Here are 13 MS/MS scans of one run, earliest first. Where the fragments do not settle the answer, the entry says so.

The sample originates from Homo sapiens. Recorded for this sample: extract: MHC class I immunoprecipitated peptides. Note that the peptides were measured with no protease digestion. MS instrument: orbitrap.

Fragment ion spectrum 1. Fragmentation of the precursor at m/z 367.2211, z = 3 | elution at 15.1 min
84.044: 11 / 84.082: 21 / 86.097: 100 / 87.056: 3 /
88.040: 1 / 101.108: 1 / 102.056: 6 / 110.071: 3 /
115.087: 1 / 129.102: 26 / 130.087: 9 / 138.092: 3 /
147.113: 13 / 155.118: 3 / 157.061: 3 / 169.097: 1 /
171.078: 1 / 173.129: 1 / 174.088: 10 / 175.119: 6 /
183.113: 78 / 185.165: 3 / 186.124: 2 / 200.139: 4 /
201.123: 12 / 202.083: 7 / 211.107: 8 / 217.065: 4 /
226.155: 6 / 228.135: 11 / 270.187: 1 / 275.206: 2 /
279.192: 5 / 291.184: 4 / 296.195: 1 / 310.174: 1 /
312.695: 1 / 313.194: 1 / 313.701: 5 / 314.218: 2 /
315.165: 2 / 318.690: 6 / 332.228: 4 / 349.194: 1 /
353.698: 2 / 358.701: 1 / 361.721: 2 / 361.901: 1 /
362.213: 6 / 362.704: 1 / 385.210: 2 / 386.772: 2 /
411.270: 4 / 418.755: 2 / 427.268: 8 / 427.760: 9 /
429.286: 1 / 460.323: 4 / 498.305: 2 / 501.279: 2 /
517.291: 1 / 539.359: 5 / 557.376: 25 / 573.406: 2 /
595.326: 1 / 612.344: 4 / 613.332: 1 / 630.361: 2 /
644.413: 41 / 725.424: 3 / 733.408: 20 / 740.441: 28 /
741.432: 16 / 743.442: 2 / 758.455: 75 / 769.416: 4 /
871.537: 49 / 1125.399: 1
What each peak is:
  84.044 E-H2O immonium
  84.082 K-NH3 immonium
  86.097 L/I immonium
  87.056 N immonium
  101.108 K immonium
  102.056 a1+
  129.102 y1-H2O+
  130.087 y1-NH3+
  147.113 y1+
  174.088 int(NS-CO)
  186.124 int(KG)
  200.139 int(IN-CO)
  201.123 a2+
  202.083 int(NS)
  211.107 b2-H2O+
  226.155 int(PK)
  228.135 int(IN)
  275.206 y2+
  279.192 y5++
  291.184 y8+++
  313.701 y6-H2O++
  314.218 y3-H2O+
  315.165 int(INS)
  332.228 y3+
  411.270 int(PKGK)
  427.268 y8-H2O++
  427.760 y8-NH3++
  460.323 y4+
  557.376 y5+
  644.413 y6+
  740.441 y7-H2O+
  741.432 y7-NH3+
  758.455 y7+
  871.537 y8+
Top hit: EVINSPKGKK
Match confidence: 99%
Other contenders: none found
Elemental formula: C48H86N14O15
Mass error: +1.6 ppm
Protein: N-acetyltransferase ESCO1 (ESCO1, Q5FWF5)
Protein positions: 196-205

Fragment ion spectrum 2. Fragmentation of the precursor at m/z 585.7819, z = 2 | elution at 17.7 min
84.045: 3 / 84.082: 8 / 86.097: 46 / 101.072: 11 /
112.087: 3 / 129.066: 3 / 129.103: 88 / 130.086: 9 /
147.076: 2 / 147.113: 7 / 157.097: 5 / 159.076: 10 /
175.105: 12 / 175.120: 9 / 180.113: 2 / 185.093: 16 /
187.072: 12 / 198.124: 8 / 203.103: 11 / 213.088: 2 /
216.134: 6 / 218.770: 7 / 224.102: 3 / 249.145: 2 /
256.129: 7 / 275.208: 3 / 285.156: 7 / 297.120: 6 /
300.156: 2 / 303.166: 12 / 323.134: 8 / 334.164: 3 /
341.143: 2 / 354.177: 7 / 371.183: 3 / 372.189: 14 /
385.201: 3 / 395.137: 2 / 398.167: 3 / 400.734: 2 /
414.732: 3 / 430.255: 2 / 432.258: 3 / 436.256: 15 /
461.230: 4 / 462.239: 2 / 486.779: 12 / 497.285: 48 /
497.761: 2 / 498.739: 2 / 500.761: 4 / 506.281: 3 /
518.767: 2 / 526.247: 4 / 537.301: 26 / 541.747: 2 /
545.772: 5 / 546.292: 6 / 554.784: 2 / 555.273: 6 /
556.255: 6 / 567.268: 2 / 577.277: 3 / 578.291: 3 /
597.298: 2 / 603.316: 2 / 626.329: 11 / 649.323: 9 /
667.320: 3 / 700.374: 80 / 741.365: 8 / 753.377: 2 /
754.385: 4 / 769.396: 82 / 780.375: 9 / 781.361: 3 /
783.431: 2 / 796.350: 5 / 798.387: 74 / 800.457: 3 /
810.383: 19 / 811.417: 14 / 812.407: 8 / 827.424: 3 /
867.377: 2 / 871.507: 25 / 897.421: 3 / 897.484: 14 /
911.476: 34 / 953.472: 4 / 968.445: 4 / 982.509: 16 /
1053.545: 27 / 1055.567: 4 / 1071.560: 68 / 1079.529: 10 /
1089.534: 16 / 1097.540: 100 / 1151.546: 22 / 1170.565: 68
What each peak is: -
Top hit: no confident match

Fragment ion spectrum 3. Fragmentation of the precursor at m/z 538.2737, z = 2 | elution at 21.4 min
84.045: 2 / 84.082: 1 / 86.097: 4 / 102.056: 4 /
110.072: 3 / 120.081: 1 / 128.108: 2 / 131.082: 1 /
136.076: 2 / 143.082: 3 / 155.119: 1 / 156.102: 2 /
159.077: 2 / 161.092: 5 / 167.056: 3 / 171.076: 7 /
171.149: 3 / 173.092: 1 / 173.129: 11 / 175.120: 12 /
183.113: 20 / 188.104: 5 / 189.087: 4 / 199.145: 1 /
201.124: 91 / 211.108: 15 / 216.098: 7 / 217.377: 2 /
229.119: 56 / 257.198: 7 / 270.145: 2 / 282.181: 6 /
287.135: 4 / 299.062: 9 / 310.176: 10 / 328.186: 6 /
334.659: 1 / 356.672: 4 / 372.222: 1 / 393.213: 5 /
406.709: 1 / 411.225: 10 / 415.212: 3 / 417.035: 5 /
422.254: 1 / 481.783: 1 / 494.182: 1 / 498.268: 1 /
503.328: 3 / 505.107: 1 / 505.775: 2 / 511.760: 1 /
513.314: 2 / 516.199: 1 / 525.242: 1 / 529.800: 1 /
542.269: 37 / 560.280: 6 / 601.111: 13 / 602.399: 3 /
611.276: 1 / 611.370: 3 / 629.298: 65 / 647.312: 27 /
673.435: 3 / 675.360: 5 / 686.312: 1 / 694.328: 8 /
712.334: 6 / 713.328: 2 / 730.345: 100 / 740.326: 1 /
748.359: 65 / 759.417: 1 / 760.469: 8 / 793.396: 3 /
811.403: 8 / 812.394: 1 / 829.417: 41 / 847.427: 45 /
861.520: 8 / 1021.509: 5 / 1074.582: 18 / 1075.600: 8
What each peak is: -
Top hit: not identified

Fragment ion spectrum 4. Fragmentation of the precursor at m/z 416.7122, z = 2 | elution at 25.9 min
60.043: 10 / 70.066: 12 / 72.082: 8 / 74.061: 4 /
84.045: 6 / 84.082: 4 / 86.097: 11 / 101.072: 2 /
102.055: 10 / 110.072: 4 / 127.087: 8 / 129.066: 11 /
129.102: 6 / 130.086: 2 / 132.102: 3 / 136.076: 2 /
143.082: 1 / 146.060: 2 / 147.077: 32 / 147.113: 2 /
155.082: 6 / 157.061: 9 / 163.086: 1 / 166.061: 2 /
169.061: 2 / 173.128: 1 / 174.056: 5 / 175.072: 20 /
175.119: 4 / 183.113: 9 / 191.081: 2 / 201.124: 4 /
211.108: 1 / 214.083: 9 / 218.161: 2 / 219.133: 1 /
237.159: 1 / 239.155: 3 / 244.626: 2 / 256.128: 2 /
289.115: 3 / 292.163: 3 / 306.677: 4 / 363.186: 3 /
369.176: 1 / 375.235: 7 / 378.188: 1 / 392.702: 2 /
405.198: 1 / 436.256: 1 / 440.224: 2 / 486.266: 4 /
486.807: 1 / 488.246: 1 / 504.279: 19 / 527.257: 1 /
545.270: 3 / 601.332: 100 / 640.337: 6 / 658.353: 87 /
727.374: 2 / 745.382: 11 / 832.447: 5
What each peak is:
  60.043 a1+
  70.066 P immonium
  84.045 E-H2O immonium
  86.097 L/I immonium
  102.055 E immonium
  127.087 int(GP-CO)
  132.102 y1+
  147.077 a2+
  155.082 int(GP)
  157.061 b2-H2O+
  175.072 b2+
  201.124 y2-H2O+
  214.083 b3-H2O+
  219.133 y2+
  292.163 y5-H2O++
  375.235 y3+
  440.224 int(GPER)
  486.266 y4-H2O+
  504.279 y4+
  601.332 y5+
  640.337 y6-H2O+
  658.353 y6+
  727.374 y7-H2O+
  745.382 y7+
Top hit: SSGPERSI
Match confidence: 98%
Other contenders: none found
Elemental formula: C33H57N11O14
Mass error: +1.4 ppm
Protein: Protein SPT2 homolog (SPTY2D1, Q68D10)
Protein positions: 405-412

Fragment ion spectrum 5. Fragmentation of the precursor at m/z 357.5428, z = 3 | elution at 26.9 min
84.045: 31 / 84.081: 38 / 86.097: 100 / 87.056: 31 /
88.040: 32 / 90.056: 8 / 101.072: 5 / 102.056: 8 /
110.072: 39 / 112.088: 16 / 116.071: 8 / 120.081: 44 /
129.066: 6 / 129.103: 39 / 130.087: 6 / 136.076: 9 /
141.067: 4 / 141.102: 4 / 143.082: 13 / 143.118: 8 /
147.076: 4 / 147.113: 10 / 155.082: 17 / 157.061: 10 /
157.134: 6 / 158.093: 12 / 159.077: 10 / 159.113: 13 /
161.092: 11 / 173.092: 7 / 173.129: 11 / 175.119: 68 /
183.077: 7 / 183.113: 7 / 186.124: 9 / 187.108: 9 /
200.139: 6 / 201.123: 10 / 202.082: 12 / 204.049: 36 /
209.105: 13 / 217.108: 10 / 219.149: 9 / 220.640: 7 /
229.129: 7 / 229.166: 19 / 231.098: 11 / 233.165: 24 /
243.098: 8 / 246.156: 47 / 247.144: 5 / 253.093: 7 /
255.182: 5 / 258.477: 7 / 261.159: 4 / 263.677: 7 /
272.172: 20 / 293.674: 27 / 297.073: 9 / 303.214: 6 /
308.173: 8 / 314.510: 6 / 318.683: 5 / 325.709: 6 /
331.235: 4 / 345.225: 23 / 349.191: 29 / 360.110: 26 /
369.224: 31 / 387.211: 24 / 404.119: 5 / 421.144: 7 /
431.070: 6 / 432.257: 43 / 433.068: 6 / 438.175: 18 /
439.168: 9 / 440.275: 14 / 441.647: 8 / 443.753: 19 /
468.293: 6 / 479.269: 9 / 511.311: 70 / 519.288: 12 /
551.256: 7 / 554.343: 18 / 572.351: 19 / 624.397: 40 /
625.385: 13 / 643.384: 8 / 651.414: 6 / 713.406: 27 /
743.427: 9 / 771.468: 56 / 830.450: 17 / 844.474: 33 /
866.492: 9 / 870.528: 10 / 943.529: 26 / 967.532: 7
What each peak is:
  84.045 E-H2O immonium
  84.081 K-NH3 immonium
  86.097 L/I immonium
  102.056 a1+
  110.072 H immonium
  112.088 R-NH3 immonium
  120.081 F immonium
  158.093 y1-NH3+
  173.092 a2+
  175.119 y1+
  183.077 b2-H2O+
  220.640 y3++
  303.214 y2+
  440.275 y3+
  511.311 y4+
  624.397 y5+
  771.468 y6+
  870.528 y7+
Top hit: EAVFIAHKR
Match confidence: 95%
Other contenders: none found
Elemental formula: C49H79N15O12
Mass error: +3.1 ppm
Protein: RB-associated KRAB zinc finger protein (RBAK, Q9NYW8)
Protein positions: 217-225

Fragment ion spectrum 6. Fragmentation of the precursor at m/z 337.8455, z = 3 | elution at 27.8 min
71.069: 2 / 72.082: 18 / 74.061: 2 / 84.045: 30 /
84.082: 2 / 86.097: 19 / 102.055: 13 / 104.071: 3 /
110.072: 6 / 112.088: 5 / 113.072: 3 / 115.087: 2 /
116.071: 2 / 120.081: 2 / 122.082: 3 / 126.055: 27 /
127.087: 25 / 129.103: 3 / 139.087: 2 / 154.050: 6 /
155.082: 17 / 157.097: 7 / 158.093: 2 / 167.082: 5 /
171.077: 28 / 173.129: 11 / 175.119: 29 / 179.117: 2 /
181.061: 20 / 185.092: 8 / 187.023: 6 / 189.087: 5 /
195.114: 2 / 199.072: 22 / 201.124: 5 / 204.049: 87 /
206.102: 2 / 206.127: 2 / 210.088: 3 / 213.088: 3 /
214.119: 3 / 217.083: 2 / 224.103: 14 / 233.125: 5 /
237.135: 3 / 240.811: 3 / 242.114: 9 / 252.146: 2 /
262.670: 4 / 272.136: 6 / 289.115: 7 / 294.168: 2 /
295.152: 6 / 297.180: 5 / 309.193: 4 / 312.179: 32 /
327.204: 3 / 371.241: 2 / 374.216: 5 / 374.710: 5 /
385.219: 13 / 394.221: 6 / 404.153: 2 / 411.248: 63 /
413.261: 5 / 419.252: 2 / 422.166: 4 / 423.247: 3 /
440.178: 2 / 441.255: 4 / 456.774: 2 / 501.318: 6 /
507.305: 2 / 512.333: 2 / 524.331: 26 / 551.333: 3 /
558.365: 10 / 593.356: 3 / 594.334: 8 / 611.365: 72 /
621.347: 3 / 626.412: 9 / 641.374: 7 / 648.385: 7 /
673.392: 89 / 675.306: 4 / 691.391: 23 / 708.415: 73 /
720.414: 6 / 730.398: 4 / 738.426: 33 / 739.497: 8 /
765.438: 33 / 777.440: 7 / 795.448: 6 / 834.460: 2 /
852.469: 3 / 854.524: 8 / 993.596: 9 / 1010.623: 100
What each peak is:
  72.082 V immonium
  84.045 E-H2O immonium
  86.097 L/I immonium
  102.055 E immonium
  110.072 H immonium
  112.088 R-NH3 immonium
  189.087 a2+
  199.072 b2-H2O+
  206.127 y3++
  217.083 b2+
  262.670 y4++
  294.168 y2-H2O+
  295.152 y2-NH3+
  297.180 y5-H2O++
  312.179 y2+
  394.221 y3-NH3+
  411.248 y3+
  507.305 y4-NH3+
  524.331 y4+
  593.356 y5-H2O+
  594.334 y5-NH3+
  611.365 y5+
  691.391 y6-NH3+
  708.415 y6+
  777.440 y7-H2O+
  795.448 y7+
Top hit: SESPSIVRH
Match confidence: 40%
Other contenders: SESSPIVRH - 20%; anything else - 40%
Two adjacent residues could be the other way round.

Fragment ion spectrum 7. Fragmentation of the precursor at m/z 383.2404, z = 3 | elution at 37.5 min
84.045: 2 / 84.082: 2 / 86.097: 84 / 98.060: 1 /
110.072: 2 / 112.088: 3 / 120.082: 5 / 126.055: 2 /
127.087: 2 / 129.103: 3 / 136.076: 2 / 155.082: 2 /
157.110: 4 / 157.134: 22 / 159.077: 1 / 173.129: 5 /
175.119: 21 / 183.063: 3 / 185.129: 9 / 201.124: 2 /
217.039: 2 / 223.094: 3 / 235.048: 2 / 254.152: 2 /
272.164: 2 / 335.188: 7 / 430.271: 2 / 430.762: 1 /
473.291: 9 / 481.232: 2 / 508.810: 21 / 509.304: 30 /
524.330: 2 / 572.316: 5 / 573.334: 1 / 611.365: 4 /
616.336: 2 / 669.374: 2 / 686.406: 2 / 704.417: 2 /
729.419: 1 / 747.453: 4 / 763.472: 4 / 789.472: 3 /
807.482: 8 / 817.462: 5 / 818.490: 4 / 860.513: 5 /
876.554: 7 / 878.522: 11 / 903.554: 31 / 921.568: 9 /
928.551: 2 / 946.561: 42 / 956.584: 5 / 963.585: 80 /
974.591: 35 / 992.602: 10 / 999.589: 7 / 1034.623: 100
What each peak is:
  86.097 L/I immonium
  112.088 R-NH3 immonium
  136.076 Y immonium
  157.110 y1-H2O+
  157.134 a2+
  159.077 int(AS)
  173.129 int(SL-CO)
  175.119 y1+
  185.129 b2+
  201.124 int(SL)
  254.152 b3-H2O+
  272.164 b3+
  430.271 y6-NH3++
  473.291 y7-H2O++
  508.810 y8-H2O++
  509.304 y8-NH3++
  763.472 y5+
  876.554 y6+
  946.561 y7-NH3+
  963.585 y7+
  1034.623 y8+
Top hit: LASLIYRRR
Match confidence: 45%
Other contenders: anything else - 55%

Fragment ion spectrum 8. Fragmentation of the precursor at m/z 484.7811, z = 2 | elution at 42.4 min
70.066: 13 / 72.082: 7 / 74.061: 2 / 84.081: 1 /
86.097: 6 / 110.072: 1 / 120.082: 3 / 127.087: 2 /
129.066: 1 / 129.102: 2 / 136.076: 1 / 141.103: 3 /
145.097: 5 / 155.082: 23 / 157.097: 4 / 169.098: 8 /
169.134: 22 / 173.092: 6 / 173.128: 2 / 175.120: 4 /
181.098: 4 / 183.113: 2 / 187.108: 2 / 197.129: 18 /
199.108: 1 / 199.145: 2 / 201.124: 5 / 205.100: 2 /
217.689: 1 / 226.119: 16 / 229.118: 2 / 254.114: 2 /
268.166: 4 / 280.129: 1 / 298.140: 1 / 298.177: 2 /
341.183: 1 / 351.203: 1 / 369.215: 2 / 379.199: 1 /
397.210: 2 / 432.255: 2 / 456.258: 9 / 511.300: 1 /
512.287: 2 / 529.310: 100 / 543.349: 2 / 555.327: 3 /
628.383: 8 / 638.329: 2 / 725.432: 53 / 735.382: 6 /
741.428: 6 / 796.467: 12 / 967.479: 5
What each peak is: -
Top hit: no peptide assigned

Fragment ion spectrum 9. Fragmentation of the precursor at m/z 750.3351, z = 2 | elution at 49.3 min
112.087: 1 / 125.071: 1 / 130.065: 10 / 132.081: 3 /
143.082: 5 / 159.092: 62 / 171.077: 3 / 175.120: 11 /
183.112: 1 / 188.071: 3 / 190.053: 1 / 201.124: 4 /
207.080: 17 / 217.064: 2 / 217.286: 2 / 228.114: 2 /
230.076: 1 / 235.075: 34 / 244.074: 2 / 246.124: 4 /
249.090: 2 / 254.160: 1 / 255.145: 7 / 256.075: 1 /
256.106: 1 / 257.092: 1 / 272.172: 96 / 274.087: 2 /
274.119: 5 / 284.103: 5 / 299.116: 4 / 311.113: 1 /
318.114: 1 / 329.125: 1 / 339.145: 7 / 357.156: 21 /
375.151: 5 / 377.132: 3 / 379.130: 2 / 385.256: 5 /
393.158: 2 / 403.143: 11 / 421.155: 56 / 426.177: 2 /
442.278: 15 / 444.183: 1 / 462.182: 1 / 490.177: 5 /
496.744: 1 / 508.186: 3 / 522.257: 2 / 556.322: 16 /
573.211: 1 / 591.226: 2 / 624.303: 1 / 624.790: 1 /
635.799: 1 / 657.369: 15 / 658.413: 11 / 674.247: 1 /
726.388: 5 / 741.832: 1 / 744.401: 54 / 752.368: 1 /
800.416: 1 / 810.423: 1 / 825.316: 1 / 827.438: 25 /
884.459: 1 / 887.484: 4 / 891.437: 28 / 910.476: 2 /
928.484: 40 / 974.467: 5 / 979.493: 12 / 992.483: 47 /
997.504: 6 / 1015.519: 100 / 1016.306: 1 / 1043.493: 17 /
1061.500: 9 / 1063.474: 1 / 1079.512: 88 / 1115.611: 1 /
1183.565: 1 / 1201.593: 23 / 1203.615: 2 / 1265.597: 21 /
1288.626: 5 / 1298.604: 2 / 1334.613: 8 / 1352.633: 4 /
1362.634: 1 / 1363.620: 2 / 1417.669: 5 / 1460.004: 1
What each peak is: -
Top hit: unknown

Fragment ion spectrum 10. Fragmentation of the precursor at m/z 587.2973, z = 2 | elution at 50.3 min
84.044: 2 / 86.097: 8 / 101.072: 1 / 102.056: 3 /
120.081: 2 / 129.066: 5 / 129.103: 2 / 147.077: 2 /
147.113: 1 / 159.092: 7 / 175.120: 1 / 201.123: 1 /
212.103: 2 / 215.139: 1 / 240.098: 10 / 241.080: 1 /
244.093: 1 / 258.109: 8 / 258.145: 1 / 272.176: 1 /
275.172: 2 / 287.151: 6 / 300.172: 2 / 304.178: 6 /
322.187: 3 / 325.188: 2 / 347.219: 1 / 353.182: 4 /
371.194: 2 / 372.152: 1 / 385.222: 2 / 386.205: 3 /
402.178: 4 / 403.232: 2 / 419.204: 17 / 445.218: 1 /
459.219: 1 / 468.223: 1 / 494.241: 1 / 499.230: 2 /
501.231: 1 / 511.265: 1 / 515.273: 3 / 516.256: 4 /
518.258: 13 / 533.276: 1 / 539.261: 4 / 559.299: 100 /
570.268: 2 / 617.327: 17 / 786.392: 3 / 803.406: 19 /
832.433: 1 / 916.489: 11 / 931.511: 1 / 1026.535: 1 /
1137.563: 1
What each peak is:
  84.044 E-H2O immonium
  86.097 L/I immonium
  101.072 Q immonium
  102.056 a1+
  129.103 y1-H2O+
  147.113 y1+
  159.092 W immonium
  240.098 b2-H2O+
  241.080 b2-NH3+
  258.109 b2+
  258.145 y2-NH3+
  275.172 y2+
  353.182 b3-H2O+
  371.194 b3+
  372.152 int(DQQ)
  385.222 y3-H2O+
  386.205 y3-NH3+
  403.232 y3+
  501.231 y4-NH3+
  518.258 y4+
  539.261 b4-H2O+
  617.327 y5+
  803.406 y6+
  916.489 y7+
  1026.535 y8-H2O+
Top hit: EQLWVDQQK
Match confidence: 99%
Other contenders: none found
Elemental formula: C52H80N14O17
Mass error: -2.2 ppm
Protein: Fidgetin-like protein 1 (FIGNL1, Q6PIW4)
Protein positions: 300-308

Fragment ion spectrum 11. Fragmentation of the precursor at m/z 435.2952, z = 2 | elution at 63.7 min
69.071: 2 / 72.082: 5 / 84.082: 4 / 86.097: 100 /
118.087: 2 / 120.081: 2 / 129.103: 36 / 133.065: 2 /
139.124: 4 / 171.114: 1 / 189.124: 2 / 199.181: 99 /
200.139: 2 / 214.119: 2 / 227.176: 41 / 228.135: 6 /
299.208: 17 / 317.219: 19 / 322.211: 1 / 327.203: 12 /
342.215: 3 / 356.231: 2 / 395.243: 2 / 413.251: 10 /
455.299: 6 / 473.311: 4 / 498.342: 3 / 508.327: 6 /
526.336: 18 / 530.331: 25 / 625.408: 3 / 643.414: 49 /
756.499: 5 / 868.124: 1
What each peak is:
  72.082 V immonium
  84.082 K-NH3 immonium
  86.097 L/I immonium
  118.087 y1+
  171.114 y2-H2O+
  189.124 y2+
  199.181 a2+
  200.139 int(KA)
  214.119 int(GGV)
  227.176 b2+
  228.135 int(LGG)
  299.208 y3-H2O+
  317.219 y3+
  322.211 y7++
  327.203 int(LGGV)
  342.215 int(GGVK)
  356.231 int(GVKA)
  473.311 y5+
  530.331 y6+
  643.414 y7+
  756.499 y8+
Top hit: IILGGVKAV
Match confidence: 95%
Other contenders: none found
Elemental formula: C41H76N10O10
Mass error: +1.4 ppm
Protein: Ubiquitin-like modifier-activating enzyme 1 (UBA1, P22314)
Protein positions: 91-99

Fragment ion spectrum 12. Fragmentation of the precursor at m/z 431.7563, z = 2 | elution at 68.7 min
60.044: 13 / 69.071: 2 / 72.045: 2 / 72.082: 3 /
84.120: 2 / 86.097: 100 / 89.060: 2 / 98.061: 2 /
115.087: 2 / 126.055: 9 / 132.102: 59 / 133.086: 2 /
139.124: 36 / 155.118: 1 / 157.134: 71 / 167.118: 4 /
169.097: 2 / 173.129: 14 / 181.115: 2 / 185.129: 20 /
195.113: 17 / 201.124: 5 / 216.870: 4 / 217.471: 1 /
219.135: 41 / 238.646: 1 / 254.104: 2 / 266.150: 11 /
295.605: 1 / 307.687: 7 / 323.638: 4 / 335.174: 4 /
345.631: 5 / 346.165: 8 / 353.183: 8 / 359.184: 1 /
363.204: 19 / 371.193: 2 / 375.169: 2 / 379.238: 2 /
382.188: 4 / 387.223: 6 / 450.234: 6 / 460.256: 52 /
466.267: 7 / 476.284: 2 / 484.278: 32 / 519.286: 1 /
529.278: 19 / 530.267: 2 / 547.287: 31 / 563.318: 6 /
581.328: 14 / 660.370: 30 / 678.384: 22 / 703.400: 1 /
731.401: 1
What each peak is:
  60.044 S immonium
  86.097 L/I immonium
  132.102 y1+
  157.134 a2+
  167.118 b2-H2O+
  169.097 int(PA)
  185.129 b2+
  195.113 int(PP)
  201.124 y2-H2O+
  219.135 y2+
  266.150 int(PPA)
  353.183 int(PPAS)
  363.204 int(PPPA)
  379.238 b4+
  387.223 y4+
  450.234 int(PPPAS)
  460.256 int(PPPPA)
  466.267 y5-H2O+
  476.284 b5+
  484.278 y5+
  547.287 int(PPPPAS)
  563.318 y6-H2O+
  581.328 y6+
  660.370 y7-H2O+
  678.384 y7+
  731.401 b8+
Top hit: ALPPPPASI
Match confidence: 90%
Other contenders: none found
Elemental formula: C41H67N9O11
Mass error: +2.4 ppm
Protein: Formin-1 (FMN1, Q68DA7)
Protein positions: 867-875

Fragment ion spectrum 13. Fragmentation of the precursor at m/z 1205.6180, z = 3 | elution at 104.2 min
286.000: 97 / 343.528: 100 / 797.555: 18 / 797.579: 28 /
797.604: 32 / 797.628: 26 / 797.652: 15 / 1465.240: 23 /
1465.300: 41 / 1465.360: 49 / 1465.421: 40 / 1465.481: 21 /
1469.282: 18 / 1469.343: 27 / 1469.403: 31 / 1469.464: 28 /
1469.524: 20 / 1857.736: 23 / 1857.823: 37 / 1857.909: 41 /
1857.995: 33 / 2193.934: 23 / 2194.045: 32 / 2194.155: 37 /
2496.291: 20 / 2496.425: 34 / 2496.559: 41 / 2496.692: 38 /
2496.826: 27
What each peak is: -
Top hit: none found